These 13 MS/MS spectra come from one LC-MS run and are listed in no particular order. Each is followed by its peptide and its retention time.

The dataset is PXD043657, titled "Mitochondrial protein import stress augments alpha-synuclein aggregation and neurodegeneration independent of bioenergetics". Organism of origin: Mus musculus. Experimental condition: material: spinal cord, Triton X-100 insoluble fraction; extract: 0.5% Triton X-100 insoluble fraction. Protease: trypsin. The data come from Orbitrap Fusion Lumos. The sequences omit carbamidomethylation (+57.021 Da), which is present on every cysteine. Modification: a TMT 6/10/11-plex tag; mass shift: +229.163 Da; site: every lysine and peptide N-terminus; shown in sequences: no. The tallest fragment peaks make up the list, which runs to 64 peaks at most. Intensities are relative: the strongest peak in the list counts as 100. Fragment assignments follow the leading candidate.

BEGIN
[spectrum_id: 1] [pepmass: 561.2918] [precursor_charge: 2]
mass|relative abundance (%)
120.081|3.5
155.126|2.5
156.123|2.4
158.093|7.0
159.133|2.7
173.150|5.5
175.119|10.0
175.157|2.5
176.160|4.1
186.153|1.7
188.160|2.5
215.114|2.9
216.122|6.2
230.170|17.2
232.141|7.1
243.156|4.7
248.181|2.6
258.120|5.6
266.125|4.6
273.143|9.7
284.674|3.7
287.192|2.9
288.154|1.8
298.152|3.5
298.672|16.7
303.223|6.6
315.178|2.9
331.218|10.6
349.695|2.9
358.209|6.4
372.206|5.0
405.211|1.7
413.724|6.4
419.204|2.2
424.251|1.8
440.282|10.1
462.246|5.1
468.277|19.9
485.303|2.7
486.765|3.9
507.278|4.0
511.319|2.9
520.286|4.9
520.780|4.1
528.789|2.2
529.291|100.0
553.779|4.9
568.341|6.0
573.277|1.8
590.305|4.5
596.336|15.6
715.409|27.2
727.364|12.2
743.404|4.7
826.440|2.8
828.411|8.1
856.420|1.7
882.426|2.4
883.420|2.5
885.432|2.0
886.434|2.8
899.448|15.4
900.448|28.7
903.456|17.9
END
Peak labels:
y1 +R: 175.119
y2 +G: 232.141
b1 +T: 331.218
b2 +H: 468.277
b3 +Q: 596.336
b4 +F: 743.404
b4^2+: 372.206
y1-NH3: 158.093
y2-NH3: 215.114
y3-CH4SO: 315.178
y4-CH4SO: 462.246
y5-CH4SO: 590.305
y6-CH4SO: 727.364
b5-CH4SO: 826.440
a1: 303.223
a2: 440.282
a3: 568.341
a4: 715.409
precursor-CH4SO^2+: 529.291
immonium F: 120.081
cleaved tag: 230.170
Peptide: THQFM[Oxidation]GR
Probability: 0.98
Eluted at 14.6 min

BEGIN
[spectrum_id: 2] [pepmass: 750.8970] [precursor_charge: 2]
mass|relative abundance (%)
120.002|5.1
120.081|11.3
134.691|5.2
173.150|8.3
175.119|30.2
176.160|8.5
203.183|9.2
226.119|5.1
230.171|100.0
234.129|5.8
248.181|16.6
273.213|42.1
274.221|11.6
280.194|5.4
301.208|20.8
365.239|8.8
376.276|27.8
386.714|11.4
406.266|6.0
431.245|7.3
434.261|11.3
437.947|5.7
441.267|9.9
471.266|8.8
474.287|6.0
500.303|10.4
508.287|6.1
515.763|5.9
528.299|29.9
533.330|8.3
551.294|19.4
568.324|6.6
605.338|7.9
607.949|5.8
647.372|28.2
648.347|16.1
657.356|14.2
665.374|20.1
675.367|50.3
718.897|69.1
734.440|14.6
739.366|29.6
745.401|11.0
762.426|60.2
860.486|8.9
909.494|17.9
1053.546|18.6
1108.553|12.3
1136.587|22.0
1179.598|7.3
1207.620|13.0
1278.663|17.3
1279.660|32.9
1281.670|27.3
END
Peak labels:
y1 +R: 175.119
y4 +PQA: 471.266
y5 +P: 568.324
y6 +P: 665.374
y7 +P: 762.426
y8 +F: 909.494
y10 +GS: 1053.546
b1 +A: 301.208
b5: 739.366
y5-NH3: 551.294
y6-NH3: 648.347
y7-NH3: 745.401
y11-CH4SO: 1136.587
b3-CH4SO: 441.267
b4-CH4SO: 528.299
b5-CH4SO: 675.367
a1: 273.213
precursor-CH4SO^2+: 718.897
immonium F: 120.081
cleaved tag: 230.171
Peptide: AM[Oxidation]GSFPPPPQAR
Probability: 0.99
Eluted at 50.5 min

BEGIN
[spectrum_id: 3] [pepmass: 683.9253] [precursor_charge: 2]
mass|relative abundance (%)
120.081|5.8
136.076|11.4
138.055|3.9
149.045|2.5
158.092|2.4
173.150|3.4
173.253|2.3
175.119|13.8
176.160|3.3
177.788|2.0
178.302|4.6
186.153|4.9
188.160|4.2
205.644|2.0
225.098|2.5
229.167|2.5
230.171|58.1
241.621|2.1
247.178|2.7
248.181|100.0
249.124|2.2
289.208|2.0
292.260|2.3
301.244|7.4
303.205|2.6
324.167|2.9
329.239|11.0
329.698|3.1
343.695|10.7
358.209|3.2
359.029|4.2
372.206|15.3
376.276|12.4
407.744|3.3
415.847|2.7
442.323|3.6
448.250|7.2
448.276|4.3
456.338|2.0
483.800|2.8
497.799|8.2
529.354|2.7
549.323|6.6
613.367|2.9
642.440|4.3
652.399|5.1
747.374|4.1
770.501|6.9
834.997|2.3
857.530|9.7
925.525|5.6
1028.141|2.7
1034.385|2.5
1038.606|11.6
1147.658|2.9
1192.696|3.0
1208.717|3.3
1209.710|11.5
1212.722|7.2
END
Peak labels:
y1 +R: 175.119
y8: 925.525
y9 +L: 1038.606
b1 +V: 329.239
b2 +L: 442.323
b3 +S: 529.354
b4 +I: 642.440
b5 +Q: 770.501
b6 +S: 857.530
b7^2+ +H: 497.799
y1-NH3: 158.092
a1: 301.244
cleaved tag: 230.171
Peptide: VLSIQSHVVR
Probability: 0.99
Eluted at 56.6 min

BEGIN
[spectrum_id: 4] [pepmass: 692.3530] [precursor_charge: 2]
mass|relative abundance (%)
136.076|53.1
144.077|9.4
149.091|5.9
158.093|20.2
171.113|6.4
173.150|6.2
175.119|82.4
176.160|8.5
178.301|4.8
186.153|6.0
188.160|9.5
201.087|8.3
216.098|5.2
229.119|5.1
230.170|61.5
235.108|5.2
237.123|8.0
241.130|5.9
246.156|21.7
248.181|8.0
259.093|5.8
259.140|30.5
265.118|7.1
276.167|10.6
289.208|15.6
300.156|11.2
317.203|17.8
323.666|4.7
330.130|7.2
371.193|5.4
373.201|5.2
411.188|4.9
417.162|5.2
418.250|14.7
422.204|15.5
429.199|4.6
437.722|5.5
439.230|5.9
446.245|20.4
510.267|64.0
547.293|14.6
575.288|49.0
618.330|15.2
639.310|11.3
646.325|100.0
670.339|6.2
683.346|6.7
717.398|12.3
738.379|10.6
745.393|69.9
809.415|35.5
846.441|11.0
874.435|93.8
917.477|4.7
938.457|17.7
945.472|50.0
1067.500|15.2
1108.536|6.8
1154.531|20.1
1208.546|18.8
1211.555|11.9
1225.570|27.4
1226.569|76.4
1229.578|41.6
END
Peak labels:
y1 +R: 175.119
y2 +T: 276.167
y3 +Y: 439.230
y4 +A: 510.267
y5 +E: 639.310
y6 +V: 738.379
y7 +A: 809.415
y8 +E: 938.457
y9 +E: 1067.500
b1 +S: 317.203
b2 +E: 446.245
b3 +E: 575.288
b4 +A: 646.325
b5 +V: 745.393
b6 +E: 874.435
b7 +A: 945.472
b8 +Y: 1108.536
y1-NH3: 158.093
y2-NH3: 259.140
y3-NH3: 422.204
a1: 289.208
a2: 418.250
a3: 547.293
a4: 618.330
a5: 717.398
a6: 846.441
a7: 917.477
precursor-H2O^2+: 683.346
int(AV): 171.113
int(EA): 201.087
int(VE): 229.119
int(AY): 235.108
int(YT-CO): 237.123
int(EE): 259.093
int(YT): 265.118
int(EAV): 300.156
int(EEA): 330.130
int(AVEA): 371.193
int(EEAV): 429.199
immonium Y: 136.076
cleaved tag: 230.170
Peptide: SEEAVEAYTR
Probability: 0.99
Eluted at 52.7 min

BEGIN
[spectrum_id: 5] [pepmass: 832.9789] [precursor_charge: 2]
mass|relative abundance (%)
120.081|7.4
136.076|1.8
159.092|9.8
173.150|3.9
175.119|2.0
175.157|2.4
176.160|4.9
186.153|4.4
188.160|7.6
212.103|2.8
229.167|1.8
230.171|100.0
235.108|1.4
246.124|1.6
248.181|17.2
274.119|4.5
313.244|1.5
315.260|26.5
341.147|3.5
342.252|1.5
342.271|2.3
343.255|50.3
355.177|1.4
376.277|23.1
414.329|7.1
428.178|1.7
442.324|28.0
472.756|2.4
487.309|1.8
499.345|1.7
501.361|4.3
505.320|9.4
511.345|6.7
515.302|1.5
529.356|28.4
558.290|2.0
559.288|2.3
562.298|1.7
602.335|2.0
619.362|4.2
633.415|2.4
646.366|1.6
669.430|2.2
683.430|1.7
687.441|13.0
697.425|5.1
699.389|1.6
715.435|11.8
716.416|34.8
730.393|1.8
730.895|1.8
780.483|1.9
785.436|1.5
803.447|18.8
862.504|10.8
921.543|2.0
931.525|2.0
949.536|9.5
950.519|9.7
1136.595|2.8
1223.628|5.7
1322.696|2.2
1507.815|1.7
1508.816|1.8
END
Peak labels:
y1 +K: 376.277
y2 +E: 505.320
y3 +N: 619.362
y4 +P: 716.416
y5 +S: 803.447
y6 +F: 950.519
y7 +W: 1136.595
y8 +S: 1223.628
y9 +V: 1322.696
b1 +L: 343.255
b2 +V: 442.324
b3 +S: 529.356
b4 +W: 715.435
b5 +F: 862.504
b6 +S: 949.536
y2-H2O: 487.309
y3-NH3: 602.335
y4-NH3: 699.389
y5-H2O: 785.436
b3-H2O: 511.345
b4-H2O: 697.425
b6-H2O: 931.525
a1: 315.260
a2: 414.329
a3: 501.361
a4: 687.441
a6: 921.543
int(PN): 212.103
int(FS): 235.108
int(SW-CO): 246.124
int(SW): 274.119
int(PNE): 341.147
int(SPNE): 428.178
immonium F: 120.081
immonium W: 159.092
cleaved tag: 230.171
Peptide: LVSWFSPNEK
Probability: 0.99
Eluted at 102.8 min

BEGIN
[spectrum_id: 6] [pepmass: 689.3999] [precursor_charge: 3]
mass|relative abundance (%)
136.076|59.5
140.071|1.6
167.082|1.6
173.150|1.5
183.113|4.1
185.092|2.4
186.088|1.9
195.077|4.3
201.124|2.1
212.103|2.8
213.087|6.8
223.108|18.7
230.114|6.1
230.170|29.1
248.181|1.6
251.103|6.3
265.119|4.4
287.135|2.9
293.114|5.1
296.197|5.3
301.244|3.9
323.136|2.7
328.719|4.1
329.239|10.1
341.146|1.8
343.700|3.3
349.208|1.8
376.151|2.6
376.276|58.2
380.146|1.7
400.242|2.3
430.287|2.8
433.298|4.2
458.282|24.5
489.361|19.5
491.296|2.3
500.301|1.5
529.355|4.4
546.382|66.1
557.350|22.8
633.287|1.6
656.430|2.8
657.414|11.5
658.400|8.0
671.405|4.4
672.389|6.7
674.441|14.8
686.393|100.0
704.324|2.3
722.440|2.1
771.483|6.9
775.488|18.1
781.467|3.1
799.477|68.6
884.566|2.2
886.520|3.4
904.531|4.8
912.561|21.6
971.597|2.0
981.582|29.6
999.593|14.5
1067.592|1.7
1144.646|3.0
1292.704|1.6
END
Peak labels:
y1 +K: 376.276
y2 +L: 489.361
y3 +G: 546.382
y4 +Q: 674.441
y5 +T: 775.488
y6 +E: 904.531
y7 +Y: 1067.592
b1 +V: 329.239
b2 +E: 458.282
b3 +V: 557.350
b4 +E: 686.393
b5 +L: 799.477
b6 +L: 912.561
b7 +S: 999.593
y4-H2O: 656.430
y4-NH3: 657.414
y6-H2O: 886.520
b5-H2O: 781.467
b7-H2O: 981.582
b8-H2O: 1144.646
a1: 301.244
a2: 430.287
a3: 529.355
a4: 658.400
a5: 771.483
a6: 884.566
a7: 971.597
int(LS-H2O): 183.113
int(QG): 186.088
int(LS): 201.124
int(TQ-H2O): 212.103
int(SY-CO): 223.108
int(TQ): 230.114
int(SY): 251.103
int(YE-CO): 265.119
int(TQG): 287.135
int(YE): 293.114
int(SYE): 380.146
immonium Y: 136.076
cleaved tag: 230.170
Peptide: VEVELLSYETQGLK
Probability: 0.99
Eluted at 114.3 min

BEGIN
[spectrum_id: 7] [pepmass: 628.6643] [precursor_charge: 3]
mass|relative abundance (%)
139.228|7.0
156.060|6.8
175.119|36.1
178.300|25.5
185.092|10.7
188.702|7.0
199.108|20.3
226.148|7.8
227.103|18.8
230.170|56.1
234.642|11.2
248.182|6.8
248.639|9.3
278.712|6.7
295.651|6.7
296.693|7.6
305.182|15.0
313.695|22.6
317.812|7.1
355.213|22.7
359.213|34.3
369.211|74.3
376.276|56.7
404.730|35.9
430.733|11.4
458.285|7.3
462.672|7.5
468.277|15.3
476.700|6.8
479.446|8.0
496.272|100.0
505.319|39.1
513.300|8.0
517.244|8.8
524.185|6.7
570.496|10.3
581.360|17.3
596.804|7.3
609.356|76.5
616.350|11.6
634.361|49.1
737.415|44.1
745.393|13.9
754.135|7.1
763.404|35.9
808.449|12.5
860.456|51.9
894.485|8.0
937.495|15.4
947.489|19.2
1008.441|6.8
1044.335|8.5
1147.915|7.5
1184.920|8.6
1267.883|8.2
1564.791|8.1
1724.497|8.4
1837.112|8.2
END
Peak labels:
y1 +K: 376.276
y2 +E: 505.319
y3 +E: 634.361
y4 +E: 763.404
y5 +P: 860.456
y5^2+: 430.733
y6 +S: 947.489
b1 +E: 359.213
b2 +H: 496.272
b2^2+: 248.639
b3 +L: 609.356
b3^2+: 305.182
b4 +Q: 737.415
b4^2+: 369.211
b5 +A: 808.449
b5^2+: 404.730
b6 +E: 937.495
y3-H2O: 616.350
y4-H2O: 745.393
a2: 468.277
a3: 581.360
int(SP): 185.092
int(PE-CO): 199.108
int(PE): 227.103
cleaved tag: 230.170
Peptide: EHLQAESPEEEK
Probability: 0.99
Eluted at 47.4 min

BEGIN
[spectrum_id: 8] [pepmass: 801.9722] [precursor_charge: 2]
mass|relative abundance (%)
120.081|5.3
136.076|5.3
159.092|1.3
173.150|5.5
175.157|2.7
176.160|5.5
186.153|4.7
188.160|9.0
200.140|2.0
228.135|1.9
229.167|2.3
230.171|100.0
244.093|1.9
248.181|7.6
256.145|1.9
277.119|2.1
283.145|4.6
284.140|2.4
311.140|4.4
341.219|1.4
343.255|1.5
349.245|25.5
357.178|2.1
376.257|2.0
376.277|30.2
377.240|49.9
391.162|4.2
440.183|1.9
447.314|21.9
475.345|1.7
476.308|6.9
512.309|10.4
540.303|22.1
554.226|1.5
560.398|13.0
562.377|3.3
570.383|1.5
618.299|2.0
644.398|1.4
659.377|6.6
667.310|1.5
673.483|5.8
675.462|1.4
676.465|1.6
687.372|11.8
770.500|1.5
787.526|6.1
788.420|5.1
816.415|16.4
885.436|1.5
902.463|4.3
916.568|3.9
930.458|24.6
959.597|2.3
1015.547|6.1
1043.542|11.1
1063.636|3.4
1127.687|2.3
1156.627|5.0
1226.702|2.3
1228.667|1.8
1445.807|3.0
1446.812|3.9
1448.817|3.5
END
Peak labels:
y1 +K: 376.277
y2 +A: 447.314
y3 +L: 560.398
y4 +L: 673.483
y5 +N: 787.526
y6 +E: 916.568
y7 +F: 1063.636
y8 +Y: 1226.702
b1 +F: 377.240
b2 +Y: 540.303
b3 +F: 687.372
b4 +E: 816.415
b5 +N: 930.458
b6 +L: 1043.542
b7 +L: 1156.627
y5-NH3: 770.500
a1: 349.245
a2: 512.309
a3: 659.377
a4: 788.420
a5: 902.463
a6: 1015.547
int(NL-CO): 200.140
int(NL): 228.135
int(EN): 244.093
int(FE): 277.119
int(YF-CO): 283.145
int(YF): 311.140
int(NLL): 341.219
int(ENL): 357.178
int(FEN): 391.162
int(YFE): 440.183
int(YFEN): 554.226
immonium F: 120.081
immonium Y: 136.076
cleaved tag: 230.171
Peptide: FYFENLLAK
Probability: 0.99
Eluted at 117.9 min

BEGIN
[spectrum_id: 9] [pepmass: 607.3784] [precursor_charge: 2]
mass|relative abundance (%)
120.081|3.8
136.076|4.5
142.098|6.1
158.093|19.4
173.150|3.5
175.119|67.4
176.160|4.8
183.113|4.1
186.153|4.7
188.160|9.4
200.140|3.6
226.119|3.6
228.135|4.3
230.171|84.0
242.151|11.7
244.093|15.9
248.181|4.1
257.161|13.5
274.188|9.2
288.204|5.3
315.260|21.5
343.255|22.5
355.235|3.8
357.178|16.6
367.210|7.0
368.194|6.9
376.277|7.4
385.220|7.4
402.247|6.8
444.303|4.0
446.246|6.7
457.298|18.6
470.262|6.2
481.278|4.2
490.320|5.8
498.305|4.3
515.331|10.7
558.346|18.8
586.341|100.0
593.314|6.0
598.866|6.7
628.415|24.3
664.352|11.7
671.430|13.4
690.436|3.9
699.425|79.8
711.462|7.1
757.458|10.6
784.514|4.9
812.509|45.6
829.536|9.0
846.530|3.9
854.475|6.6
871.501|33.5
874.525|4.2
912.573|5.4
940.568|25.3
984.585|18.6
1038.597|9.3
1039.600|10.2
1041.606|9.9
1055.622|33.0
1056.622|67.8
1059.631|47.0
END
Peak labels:
y1 +R: 175.119
y2 +V: 274.188
y3 +Q: 402.247
y4 +L: 515.331
y5 +I: 628.415
y6 +E: 757.458
y7 +N: 871.501
b1 +L: 343.255
b2 +N: 457.298
b3 +E: 586.341
b4 +I: 699.425
b5 +L: 812.509
b6 +Q: 940.568
y1-NH3: 158.093
y2-NH3: 257.161
y3-NH3: 385.220
y4-NH3: 498.305
y7-NH3: 854.475
a1: 315.260
a3: 558.346
a4: 671.430
a5: 784.514
a6: 912.573
precursor-NH3^2+: 598.866
int(QV-CO): 200.140
int(QV): 228.135
int(LQ): 242.151
int(NE): 244.093
int(ILQ): 355.235
int(NEI): 357.178
int(NEIL): 470.262
cleaved tag: 230.171
Peptide: LNEILQVR
Probability: 0.99
Eluted at 94.8 min

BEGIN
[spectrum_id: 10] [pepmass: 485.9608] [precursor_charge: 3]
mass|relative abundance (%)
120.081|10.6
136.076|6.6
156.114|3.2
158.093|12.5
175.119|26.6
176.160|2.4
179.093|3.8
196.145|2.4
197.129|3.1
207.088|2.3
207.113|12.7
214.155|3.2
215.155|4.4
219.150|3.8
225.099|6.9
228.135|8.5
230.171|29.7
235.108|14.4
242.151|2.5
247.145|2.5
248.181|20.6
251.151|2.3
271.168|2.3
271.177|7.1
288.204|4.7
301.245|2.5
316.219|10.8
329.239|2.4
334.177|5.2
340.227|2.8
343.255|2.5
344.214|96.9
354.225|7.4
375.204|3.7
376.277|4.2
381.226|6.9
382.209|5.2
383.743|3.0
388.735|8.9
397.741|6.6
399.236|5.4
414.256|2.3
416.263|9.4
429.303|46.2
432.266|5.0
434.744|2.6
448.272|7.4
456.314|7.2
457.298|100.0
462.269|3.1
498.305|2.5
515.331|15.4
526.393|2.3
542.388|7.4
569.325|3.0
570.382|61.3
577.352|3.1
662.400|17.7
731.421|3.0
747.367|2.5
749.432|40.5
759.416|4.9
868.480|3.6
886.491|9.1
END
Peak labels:
y1 +R: 175.119
y2 +L: 288.204
y3 +Q: 416.263
y4 +V: 515.331
y5 +F: 662.400
y6 +S: 749.432
y7 +H: 886.491
b1 +N: 344.214
b2 +I: 457.298
b3 +L: 570.382
b4^2+ +H: 354.225
b5^2+ +S: 397.741
y1-NH3: 158.093
y2-NH3: 271.177
y3-NH3: 399.236
y4-NH3: 498.305
y6-H2O: 731.421
y7-H2O: 868.480
y7-H2O^2+: 434.744
b5-H2O^2+: 388.735
b6-H2O^2+: 462.269
a1: 316.219
a2: 429.303
a3: 542.388
int(HS-H2O): 207.088
int(SF-CO): 207.113
int(QL-CO): 214.155
int(FV-CO): 219.150
int(HS): 225.099
int(VQ): 228.135
int(SF): 235.108
int(QL): 242.151
int(FV): 247.145
int(LH): 251.151
int(SFV): 334.177
int(FVQ): 375.204
immonium F: 120.081
cleaved tag: 230.171
Peptide: NILHSFVQLR
Probability: 0.99
Eluted at 82.8 min

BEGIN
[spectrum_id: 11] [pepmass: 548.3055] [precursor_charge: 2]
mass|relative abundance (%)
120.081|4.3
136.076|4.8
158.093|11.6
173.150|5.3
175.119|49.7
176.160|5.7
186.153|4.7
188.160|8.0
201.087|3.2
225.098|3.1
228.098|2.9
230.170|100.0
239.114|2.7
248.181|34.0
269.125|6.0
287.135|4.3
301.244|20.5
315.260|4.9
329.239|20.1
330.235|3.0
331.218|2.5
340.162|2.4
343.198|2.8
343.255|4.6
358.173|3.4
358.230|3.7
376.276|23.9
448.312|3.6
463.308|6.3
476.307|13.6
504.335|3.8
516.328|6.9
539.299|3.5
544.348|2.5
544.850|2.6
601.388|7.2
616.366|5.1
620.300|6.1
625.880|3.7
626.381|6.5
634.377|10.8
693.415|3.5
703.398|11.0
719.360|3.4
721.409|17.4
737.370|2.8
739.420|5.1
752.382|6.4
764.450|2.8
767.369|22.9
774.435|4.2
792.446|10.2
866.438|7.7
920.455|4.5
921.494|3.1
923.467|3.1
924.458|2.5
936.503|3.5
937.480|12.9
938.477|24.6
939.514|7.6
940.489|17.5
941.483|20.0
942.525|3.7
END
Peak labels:
y1 +R: 175.119
y6: 620.300
y7 +F: 767.369
b1 +V: 329.239
b2 +F: 476.307
b4 +AS: 634.377
b5 +S: 721.409
b6 +A: 792.446
b7 +E: 921.494
y1-NH3: 158.093
y2-NH3: 287.135
y3-NH3: 358.173
b4-H2O: 616.366
b5-H2O: 703.398
b6-H2O: 774.435
a1: 301.244
a2: 448.312
a5: 693.415
a6: 764.450
precursor-H2O^2+: 539.299
immonium F: 120.081
cleaved tag: 230.170
Peptide: VFASSAER
Probability: 0.99
Eluted at 43.4 min

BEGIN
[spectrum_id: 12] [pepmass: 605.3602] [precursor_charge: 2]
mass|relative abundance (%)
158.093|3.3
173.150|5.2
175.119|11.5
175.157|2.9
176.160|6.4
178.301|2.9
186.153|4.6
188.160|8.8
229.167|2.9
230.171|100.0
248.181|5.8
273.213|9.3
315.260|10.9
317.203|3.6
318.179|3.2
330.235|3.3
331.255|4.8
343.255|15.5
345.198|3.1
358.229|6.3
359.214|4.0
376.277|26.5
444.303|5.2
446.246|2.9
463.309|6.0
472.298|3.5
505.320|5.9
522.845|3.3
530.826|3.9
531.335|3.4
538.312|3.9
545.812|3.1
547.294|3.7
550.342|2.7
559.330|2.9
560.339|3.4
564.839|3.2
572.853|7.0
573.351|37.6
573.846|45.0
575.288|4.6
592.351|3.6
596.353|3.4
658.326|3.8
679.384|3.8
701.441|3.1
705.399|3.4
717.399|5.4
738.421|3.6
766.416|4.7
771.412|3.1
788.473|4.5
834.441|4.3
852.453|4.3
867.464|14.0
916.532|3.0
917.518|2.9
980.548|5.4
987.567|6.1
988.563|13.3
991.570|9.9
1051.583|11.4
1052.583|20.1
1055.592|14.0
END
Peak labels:
y1 +K: 376.277
y2 +E: 505.320
y3 +S: 592.351
y4 +S: 679.384
y5 +S: 766.416
y6 +T: 867.464
b1 +L: 343.255
b2 +T: 444.303
b3 +S: 531.335
b5 +SS: 705.399
b6 +E: 834.441
a1: 315.260
precursor-H2O^2+: 596.353
cleaved tag: 230.171
Peptide: LTSSSEK
Probability: 0.99
Eluted at 39.6 min

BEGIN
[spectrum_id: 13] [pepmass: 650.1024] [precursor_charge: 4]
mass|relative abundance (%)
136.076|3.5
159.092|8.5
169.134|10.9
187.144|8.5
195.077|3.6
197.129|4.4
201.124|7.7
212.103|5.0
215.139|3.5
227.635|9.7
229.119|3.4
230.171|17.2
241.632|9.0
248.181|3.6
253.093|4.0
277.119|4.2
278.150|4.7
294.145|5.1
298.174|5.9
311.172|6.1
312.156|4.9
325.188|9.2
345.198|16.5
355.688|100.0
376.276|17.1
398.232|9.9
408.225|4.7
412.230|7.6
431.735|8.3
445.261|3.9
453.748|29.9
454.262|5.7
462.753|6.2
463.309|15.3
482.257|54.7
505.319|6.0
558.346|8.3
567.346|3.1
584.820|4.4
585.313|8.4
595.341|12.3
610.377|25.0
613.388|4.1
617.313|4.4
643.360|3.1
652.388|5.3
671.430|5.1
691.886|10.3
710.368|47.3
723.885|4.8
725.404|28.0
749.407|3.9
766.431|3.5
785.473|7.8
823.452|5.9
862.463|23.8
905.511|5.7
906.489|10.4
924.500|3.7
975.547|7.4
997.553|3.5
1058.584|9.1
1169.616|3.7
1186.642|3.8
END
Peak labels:
y1 +K: 376.276
y2 +S: 463.309
y3 +F: 610.377
y4 +D: 725.404
y5 +H: 862.463
y5^2+: 431.735
y6 +L: 975.547
y10^2+: 723.885
b1 +D: 345.198
b2 +H: 482.257
b2^2+: 241.632
b3 +I: 595.341
b3^2+: 298.174
b4 +D: 710.368
b4^2+: 355.688
b5 +I: 823.452
b5^2+: 412.230
b6 +T: 924.500
b6^2+: 462.753
y7-CH4SO: 1058.584
y8-CH4SO: 1186.642
y8-NH3^2+: 617.313
y10-CH4SO^2+: 691.886
b6-H2O: 906.489
b6-H2O^2+: 453.748
a2: 454.262
a3: 567.346
int(PV-CO): 169.134
int(IT-CO): 187.144
int(PV): 197.129
int(ID-CO): 201.124
int(NP): 212.103
int(IT): 215.139
int(ID): 229.119
int(HD): 253.093
int(NPV): 311.172
int(INP): 325.188
cleaved tag: 230.171
Peptide: DHIDITINPVQM[Oxidation]LHDFSK
Probability: 0.99
Apparently also in the isolation window: QSIINPDWNFEK [z=3] - b2 445.261, y2 505.319, b3 558.346, y3 652.388, b4 671.430, y4 766.431, b5 785.473, b7 997.553
Eluted at 104.5 min